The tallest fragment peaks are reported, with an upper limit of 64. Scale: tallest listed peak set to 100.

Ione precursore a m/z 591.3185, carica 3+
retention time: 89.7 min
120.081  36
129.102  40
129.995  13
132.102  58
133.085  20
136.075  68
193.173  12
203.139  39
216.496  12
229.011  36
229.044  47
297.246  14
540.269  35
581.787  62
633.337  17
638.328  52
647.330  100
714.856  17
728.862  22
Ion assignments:
y1 +L 132.102
y2 +A 203.139
b10^2+ 540.269
b12^2+ +TL 647.330
b13^2+ +Y 728.862
b11-H2O^2+ 581.787
b12-H2O^2+ 638.328
immonium Y 136.075
Proposed sequence: KALGSDHC[+57.0215]PITLYLAL
Confidence in the match: 90%
Competing matches: n/a
Modifications: carbamidomethylation on C8; Molecular formula: C80H130N20O23S; Calculated mass: 1770.9338 Da; Mass error: -0.1 ppm; Cleavages seen: 5 of 15; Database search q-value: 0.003; Species: Homo sapiens; Neutral mass: 1770.934 Da; Order taken from the database: K1-I10, T11-L12

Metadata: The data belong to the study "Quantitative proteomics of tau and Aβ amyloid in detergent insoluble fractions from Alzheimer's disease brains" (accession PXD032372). The sample analysed here came from Homo sapiens. The protease here was Lys-N. Note that the data were acquired on Orbitrap Eclipse with HCD fragmentation.